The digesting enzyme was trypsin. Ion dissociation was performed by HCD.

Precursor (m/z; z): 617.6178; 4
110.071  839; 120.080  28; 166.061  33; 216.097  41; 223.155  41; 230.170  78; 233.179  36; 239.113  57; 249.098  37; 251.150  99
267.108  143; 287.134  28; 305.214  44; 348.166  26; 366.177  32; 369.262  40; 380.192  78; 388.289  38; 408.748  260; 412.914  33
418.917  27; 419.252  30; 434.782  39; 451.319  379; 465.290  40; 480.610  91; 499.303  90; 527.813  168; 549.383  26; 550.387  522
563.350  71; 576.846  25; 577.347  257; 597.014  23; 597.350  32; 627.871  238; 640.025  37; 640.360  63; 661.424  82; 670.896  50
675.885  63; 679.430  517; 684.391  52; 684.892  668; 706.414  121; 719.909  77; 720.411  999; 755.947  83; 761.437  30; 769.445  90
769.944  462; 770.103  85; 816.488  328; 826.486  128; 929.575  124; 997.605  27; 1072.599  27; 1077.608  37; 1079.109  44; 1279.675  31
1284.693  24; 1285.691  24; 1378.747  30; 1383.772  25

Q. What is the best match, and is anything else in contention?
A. [+304.2071]-K[+304.2071]MEGVTNAVLHEVK[+304.2071], high

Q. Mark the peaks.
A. 110.071 imm(H); 216.097 TN internal; 223.155 LH-CO internal; 239.113 HE-CO internal; 249.098 HE-H2O internal; 251.150 LH internal; 267.108 HE internal; 287.134 TNA internal; 305.214 intact tag; 348.166 HEV-H2O internal; 366.177 HEV internal; 369.262 b1++; 380.192 LHE internal; 408.748 y4++; 434.782 b2++; 451.319 y1+; 465.290 y5++; 499.303 b3++; 527.813 b4++; 550.387 y2+; 577.347 b5++; 597.014 b11+++; 597.350 b11+++ isotope; 627.871 b6++; 640.025 b12+++; 640.360 b12+++ isotope; 661.424 y3-H2O+; 675.885 b7-H2O++; 679.430 y3+; 684.892 b7++; 720.411 b8++; 761.437 b9-NH3++; 769.944 b9++; 816.488 y4+; 826.486 b10++; 929.575 y5+; 997.605 b3+

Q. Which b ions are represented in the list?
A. b1, b2, b3, b4, b5, b6, b7, b8, b9, b10, b11 and b12.

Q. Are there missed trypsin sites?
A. Yes, 1: after K1.